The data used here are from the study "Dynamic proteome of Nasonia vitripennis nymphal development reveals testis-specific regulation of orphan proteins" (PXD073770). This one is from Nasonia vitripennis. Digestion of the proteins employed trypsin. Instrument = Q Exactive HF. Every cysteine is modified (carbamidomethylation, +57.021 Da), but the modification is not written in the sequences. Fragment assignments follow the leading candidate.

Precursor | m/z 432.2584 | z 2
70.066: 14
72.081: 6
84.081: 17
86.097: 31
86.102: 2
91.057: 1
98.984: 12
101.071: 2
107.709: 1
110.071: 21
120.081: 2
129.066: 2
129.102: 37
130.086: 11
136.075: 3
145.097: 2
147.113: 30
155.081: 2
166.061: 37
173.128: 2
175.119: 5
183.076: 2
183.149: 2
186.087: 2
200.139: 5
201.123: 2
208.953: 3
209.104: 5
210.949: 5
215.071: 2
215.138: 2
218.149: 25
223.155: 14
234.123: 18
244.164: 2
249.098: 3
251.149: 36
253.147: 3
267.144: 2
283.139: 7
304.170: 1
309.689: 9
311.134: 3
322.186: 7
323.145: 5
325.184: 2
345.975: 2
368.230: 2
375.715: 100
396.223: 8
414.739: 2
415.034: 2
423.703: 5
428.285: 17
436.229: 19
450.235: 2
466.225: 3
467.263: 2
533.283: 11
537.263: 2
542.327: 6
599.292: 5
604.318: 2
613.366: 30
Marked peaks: 147.113 [y1]; 218.149 [y2]; 428.285 [y4]; 542.327 [y5]; 613.366 [y6]; 375.715 [y7(2+)]; 251.149 [b2]; 322.186 [b3]; 436.229 [b4]; 533.283 [b5]; 267.144 [b5(2+)]; 129.102 [y1-H2O]; 130.086 [y1-NH3]; 200.139 [y2-H2O]; 201.123 [y2-NH3]; 223.155 [a2]; 186.087 [internal-AN]; 209.104 [internal-HA]; 283.139 [internal-ANP]; 323.145 [internal-HAN]; 325.184 [internal-NPI]; 396.223 [internal-ANPI]; 70.066 [immonium P]; 84.081 [immonium K-NH3]; 86.097 [immonium L/I]; 110.071 [immonium H]
Best match: IHANPIAK
P(correct): 0.99
Modifications: none | Molecular formula: C39H66N12O10 | Calculated mass: 862.5025 Da | Precursor mass error: -0.3 ppm | Cleavages seen: 7 of 7 | From protein: AAA+ ATPase domain-containing protein (100117671, A0A7M7IML9) | Position in protein: 319-326 | Species: Nasonia vitripennis